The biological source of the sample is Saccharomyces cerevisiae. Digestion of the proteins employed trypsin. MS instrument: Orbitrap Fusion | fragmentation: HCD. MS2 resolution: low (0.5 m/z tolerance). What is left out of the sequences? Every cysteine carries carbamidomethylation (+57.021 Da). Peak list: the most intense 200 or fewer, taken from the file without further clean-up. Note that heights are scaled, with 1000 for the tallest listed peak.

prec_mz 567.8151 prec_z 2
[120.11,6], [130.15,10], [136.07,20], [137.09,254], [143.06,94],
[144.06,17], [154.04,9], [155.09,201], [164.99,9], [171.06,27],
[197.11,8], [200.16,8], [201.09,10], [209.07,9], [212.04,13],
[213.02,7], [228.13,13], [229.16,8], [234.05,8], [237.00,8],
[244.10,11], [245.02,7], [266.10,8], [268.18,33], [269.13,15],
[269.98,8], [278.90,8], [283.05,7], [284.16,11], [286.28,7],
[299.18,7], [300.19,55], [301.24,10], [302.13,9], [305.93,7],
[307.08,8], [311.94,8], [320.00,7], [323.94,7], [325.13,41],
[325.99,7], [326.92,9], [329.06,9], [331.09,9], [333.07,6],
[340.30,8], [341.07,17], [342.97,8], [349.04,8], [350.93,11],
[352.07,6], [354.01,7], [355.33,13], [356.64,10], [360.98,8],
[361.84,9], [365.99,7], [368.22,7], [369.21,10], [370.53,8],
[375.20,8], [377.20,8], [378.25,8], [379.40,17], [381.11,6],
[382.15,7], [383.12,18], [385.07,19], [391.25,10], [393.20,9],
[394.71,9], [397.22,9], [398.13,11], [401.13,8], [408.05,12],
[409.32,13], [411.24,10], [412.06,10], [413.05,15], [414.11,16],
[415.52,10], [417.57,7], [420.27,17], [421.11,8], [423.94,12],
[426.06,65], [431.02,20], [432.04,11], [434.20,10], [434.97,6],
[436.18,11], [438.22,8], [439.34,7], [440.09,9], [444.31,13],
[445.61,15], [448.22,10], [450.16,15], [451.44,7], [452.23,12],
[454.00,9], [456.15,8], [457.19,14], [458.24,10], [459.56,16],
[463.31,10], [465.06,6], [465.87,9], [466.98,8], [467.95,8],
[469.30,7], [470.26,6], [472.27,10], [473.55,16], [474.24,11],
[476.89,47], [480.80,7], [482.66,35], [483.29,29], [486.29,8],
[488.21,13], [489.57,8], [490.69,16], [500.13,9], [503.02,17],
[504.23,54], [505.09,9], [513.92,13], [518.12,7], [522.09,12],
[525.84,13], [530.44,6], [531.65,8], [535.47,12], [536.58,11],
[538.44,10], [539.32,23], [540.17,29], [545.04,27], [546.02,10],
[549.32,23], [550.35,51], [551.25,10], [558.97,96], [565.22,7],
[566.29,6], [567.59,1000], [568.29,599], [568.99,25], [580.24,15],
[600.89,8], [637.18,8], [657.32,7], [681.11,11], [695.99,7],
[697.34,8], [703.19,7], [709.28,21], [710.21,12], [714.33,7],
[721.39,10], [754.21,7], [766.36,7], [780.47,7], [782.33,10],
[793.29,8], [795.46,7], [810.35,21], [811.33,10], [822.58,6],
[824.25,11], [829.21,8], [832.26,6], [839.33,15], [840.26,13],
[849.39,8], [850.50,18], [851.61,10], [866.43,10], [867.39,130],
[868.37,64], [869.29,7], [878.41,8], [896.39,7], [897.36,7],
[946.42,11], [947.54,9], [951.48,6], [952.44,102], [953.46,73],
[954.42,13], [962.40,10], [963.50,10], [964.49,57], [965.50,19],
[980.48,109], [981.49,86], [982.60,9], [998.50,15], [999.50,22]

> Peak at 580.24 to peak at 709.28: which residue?
A difference of 129.04 is observed; it matches glutamate (E), residue mass 129.04.

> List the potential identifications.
{"GLNER[+10.0083]ETGIK[+8.0142]": "99%"}

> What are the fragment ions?
137.09 y_1-H2O, 143.06 a_2, 155.09 y_1, 171.06 b_2, 268.18 y_2, 325.13 y_3, 482.66 y_8^2, 539.32 y_9^2, 558.97 precursor-H2O^2, 580.24 b_5, 709.28 b_6, 710.21 b_6+i, 721.39 y_6, 810.35 b_7, 811.33 b_7+i, 849.39 b_8-H2O, 867.39 b_8, 868.37 b_8+i, 964.49 y_8, 965.50 y_8+i, 980.48 b_9, 981.49 b_9+i

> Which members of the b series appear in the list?
b2, b5, b6, b7, b8 and b9.

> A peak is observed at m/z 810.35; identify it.
You are looking at b_7 at m/z 810.35, which corresponds to the first 7 residues (GLNERET), charge 1+.

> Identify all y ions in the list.
y1, y2, y3, y6, y8 and y9.